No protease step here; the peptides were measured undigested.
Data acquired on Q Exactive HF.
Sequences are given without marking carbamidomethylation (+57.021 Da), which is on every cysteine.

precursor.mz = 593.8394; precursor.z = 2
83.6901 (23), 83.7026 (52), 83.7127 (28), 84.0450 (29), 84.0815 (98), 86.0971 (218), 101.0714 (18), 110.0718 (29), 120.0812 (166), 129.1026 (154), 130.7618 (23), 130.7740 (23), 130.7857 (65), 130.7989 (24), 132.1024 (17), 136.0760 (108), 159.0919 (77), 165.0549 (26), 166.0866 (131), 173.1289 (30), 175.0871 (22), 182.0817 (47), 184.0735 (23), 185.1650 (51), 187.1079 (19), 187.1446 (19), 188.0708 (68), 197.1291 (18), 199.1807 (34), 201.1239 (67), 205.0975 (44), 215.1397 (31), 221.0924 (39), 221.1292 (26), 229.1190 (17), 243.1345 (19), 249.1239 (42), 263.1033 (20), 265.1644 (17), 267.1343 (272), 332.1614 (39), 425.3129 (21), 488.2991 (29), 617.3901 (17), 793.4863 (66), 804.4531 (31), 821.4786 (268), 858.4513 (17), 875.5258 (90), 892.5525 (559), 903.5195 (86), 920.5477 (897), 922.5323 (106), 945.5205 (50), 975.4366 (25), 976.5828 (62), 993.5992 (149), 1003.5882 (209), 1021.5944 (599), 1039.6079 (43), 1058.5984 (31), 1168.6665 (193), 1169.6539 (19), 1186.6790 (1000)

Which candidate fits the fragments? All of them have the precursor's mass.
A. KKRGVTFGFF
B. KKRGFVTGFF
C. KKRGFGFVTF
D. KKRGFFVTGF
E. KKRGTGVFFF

C.

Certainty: secure
Matched peaks: {"84.0815": "imm. K-NH3", "120.0812": "imm. F", "166.0866": "y1", "173.1289": "int. VT-CO", "201.1239": "int. VT", "205.0975": "int. GF", "249.1239": "y2-H2O", "267.1343": "y2", "617.3901": "b5", "793.4863": "a7", "804.4531": "b7-NH3", "821.4786": "b7", "892.5525": "a8", "903.5195": "b8-NH3", "920.5477": "b8", "993.5992": "a9", "1003.5882": "b9-H2O", "1021.5944": "b9", "1186.6790": "parent"}